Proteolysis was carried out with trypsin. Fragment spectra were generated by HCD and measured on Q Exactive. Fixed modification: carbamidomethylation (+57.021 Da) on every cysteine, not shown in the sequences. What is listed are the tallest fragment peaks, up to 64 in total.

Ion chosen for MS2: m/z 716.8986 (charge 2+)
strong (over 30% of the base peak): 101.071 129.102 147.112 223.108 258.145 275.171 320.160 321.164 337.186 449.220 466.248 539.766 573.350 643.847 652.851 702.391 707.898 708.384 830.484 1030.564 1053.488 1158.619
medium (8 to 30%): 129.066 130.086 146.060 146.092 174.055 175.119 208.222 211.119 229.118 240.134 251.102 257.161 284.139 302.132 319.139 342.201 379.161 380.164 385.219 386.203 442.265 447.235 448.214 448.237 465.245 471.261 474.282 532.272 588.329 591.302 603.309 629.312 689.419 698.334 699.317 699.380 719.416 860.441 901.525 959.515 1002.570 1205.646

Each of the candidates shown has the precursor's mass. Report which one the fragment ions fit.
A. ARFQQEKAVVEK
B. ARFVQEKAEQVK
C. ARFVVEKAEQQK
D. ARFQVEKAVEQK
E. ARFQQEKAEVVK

Option C, ARFVVEKAEQQK.

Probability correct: 0.99
Marked peaks:
  101.071 immonium Q
  129.102 y(1)-18
  130.086 y(1)-17
  147.112 y(1)
  211.119 b(2)-17
  229.118 internal-VE
  257.161 y(2)-18
  258.145 y(2)-17
  275.171 y(2)
  385.219 y(3)-18
  386.203 y(3)-17
  442.265 b(8)-18^2
  474.282 b(4)
  532.272 y(4)
  573.350 b(5)
  603.309 y(5)
  643.847 b(11)^2
  702.391 b(6)
  707.898 prec-18^2
  708.384 prec-17^2
  830.484 b(7)
  860.441 y(7)
  901.525 b(8)
  959.515 y(8)
  1002.570 a(9)
  1030.564 b(9)
  1158.619 b(10)
  1205.646 y(10)